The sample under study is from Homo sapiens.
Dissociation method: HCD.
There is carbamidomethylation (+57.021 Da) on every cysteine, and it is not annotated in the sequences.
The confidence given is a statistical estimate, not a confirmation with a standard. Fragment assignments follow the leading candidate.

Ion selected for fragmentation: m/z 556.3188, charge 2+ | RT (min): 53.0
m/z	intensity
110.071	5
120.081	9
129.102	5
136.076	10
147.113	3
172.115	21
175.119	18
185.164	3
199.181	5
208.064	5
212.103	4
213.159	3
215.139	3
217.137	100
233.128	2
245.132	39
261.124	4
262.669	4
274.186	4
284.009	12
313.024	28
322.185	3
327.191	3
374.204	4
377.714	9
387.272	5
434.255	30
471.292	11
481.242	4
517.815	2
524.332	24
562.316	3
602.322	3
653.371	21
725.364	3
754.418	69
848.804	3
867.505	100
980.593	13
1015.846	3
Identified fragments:
110.071 immonium H
175.119 y1
185.164 int(LV-CO)
213.159 int(LV)
215.139 int(LT)
217.137 a2
245.132 b2
262.669 y4++
274.186 y2
327.191 y5++
377.714 y6++
387.272 y3
434.255 y7++
481.242 int(LTEH)
524.332 y4
653.371 y5
725.364 b6
754.418 y6
867.505 y7
980.593 y8
Match: MILTEHLVR, 99%
Modifications: none
Precursor mass error: +1.0 ppm
Share of listed intensity explained: 77%
Bonds covered: 8 of 8
Observed mass: 1110.623 Da
Order not shown by the fragments: none